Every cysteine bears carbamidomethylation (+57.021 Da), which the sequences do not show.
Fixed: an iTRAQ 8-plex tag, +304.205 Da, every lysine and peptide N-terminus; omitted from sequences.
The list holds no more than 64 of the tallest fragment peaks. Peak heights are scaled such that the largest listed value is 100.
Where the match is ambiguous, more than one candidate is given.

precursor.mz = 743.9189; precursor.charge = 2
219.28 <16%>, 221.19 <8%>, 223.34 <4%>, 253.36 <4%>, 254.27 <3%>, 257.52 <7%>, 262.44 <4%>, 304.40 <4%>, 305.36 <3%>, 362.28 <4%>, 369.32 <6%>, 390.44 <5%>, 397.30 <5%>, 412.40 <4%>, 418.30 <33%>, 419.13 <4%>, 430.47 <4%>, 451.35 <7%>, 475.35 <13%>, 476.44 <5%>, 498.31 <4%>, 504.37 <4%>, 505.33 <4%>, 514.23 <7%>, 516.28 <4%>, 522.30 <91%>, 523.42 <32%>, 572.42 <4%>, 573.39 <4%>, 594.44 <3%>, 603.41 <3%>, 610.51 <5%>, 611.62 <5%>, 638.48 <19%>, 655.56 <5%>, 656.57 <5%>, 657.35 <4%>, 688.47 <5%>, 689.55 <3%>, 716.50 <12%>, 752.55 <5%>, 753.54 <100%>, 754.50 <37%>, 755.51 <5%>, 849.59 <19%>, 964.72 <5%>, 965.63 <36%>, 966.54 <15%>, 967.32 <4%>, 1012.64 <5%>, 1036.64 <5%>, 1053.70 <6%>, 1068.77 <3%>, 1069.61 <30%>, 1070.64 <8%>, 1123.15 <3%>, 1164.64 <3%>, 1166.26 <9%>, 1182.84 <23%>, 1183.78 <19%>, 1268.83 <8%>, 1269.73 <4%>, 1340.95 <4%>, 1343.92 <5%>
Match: LGYDPDAK
Match probability: 0.99
Modified residues: only the fixed ones | Formula: C53[13C]14H107N15[15N]2O20 | Calculated mass: 1485.8289 Da | Share of listed intensity explained: 67% | Cleavages seen: 6 of 7
Assignments: 753.54 b4, 522.30 y2, 754.50 b4 iso1, 965.63 b6, 418.30 b1, 523.42 y2 iso1, 1069.61 y7, 849.59 y5, 638.48 b3, 966.54 b6 iso1, 475.35 b2, 716.50 y4-H2O, 1070.64 y7 iso1, 451.35 y1, 476.44 b2 iso1, 610.51 a3, 390.44 a1, 1036.64 b7, 1012.64 y6, 505.33 y2-NH3, 504.37 y2-H2O, 419.13 b1 iso1

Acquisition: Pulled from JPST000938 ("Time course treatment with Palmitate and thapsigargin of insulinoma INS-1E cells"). The material is from Rattus rattus. For digestion, trypsin was used. Spectra from LTQ Orbitrap Velos, fragmentation method CID. MS2 resolution: low (0.5 m/z tolerance).